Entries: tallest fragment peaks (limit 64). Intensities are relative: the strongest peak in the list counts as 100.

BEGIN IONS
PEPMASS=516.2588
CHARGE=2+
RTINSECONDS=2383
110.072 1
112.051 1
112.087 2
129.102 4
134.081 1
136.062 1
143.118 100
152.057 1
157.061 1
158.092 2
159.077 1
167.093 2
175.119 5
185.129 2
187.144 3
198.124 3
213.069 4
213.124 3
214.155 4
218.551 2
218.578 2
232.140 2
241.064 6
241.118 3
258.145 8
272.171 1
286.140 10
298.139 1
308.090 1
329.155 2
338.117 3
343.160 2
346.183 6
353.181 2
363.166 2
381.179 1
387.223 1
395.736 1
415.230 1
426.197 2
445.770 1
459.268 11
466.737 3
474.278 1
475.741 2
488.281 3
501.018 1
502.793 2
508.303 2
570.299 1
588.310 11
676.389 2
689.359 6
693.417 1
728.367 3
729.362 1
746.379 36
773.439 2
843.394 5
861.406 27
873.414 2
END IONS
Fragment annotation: immonium R-NH3 112.087; a1 143.118; y1-NH3 158.092; internal-GT 159.077; y1 175.119; y2 232.140; a2 258.145; b2 286.140; y3-NH3 329.155; b3 343.160; y3 346.183; b4-H2O 426.197; y4 459.268; y5-H2O 570.299; y5 588.310; y6 689.359; y7-H2O 728.367; y7 746.379; y8-H2O 843.394; y8 861.406
Candidates, best first: {"[+57.0215]-LDGTEINGR": "good, 85%"}
Formula: C41H70N14O17; Calculated monoisotopic mass: 1030.5043 Da; Mass error: -1.2 ppm; Bond coverage: 8 of 8; Protein: Serine/arginine-rich splicing factor 6 (SRSF6, Q13247); Residues: 166-174; Organism: Homo sapiens

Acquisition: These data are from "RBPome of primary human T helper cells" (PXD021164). The sample under study is from Homo sapiens. The study maps RNA-binding proteins (the RBPome) of primary T helper cells by UV crosslinking followed by oligo-dT RNA interactome capture and orthogonal organic phase separation. This human RNA interactome capture subset compares UV-crosslinked with non-crosslinked CD4+ T cell blasts cultured under TH0 conditions from separate donors, plus one induced regulatory T cell sample. Digested with trypsin. Precursors were fragmented using HCD; instrument: Q Exactive HF.